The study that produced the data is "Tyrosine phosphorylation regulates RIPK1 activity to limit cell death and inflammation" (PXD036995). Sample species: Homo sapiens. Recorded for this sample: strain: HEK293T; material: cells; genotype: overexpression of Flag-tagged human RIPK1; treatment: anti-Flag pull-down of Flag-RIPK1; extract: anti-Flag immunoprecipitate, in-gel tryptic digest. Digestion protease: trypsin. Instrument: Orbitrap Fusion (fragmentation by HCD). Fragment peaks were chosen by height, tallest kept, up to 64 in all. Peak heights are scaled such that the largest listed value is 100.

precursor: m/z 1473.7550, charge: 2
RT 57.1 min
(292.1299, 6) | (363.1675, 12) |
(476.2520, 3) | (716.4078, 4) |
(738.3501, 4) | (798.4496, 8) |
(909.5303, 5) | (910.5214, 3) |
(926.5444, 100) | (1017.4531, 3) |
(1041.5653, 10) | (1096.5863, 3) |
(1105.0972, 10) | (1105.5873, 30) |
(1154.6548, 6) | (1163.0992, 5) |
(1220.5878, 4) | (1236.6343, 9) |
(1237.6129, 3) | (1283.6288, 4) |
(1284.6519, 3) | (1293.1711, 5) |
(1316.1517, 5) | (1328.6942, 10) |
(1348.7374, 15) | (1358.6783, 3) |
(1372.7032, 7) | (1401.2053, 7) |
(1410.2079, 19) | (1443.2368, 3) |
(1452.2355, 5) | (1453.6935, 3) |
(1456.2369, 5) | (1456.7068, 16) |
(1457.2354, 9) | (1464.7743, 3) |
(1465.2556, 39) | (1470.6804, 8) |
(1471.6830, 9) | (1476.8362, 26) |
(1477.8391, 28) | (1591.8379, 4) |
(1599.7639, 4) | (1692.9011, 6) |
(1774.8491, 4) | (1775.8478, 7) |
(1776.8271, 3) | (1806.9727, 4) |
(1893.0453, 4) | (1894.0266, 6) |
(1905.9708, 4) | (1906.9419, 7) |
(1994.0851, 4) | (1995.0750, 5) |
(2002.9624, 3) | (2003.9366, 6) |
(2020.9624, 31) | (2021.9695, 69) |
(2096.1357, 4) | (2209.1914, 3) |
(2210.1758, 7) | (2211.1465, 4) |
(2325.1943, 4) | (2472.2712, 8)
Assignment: YQAIFDNTTSLTDKH(cam)LDPIRENLGK
Match confidence: 90%
Mods: carbamidomethylation on H15 | Formula: C129H204N36O43 | Calculated mass: 2945.4883 Da | Error: +2.4 ppm | Explained intensity: 66% | Cleavages seen: 14 of 24 | Observed mass: 2945.495 Da | Residues whose order the peaks leave open: Y1-Q2, F5-D6, N7-T8, S10-L11, P18-I19, R20-K25
Annotated peaks: 716.4078 is y6+, 926.5444 is y8+, 1041.5653 is y9+, 1154.6548 is y10+, 1348.7374 is y11+, 1476.8362 is y12+, 1591.8379 is y13+, 1692.9011 is y14+, 1893.0453 is y16+, 1994.0851 is y17+, 2209.1914 is y19+, 1105.0972 is y19++, 292.1299 is b2+, 363.1675 is b3+, 476.2520 is b4+, 738.3501 is b6+, 1470.6804 is b13+, 2020.9624 is b17+, 909.5303 is y8-NH3+, 1096.5863 is y19-NH3++, 1774.8491 is b15-H2O+, 1775.8478 is b15-NH3+, 2002.9624 is b17-H2O+, 2003.9366 is b17-NH3+, 1464.7743 is p-H2O++, 1465.2556 is p-NH3++, 1471.6830 is b13+ isotope, 1477.8391 is y12+ isotope, 1995.0750 is y17+ isotope, 2021.9695 is b17+ isotope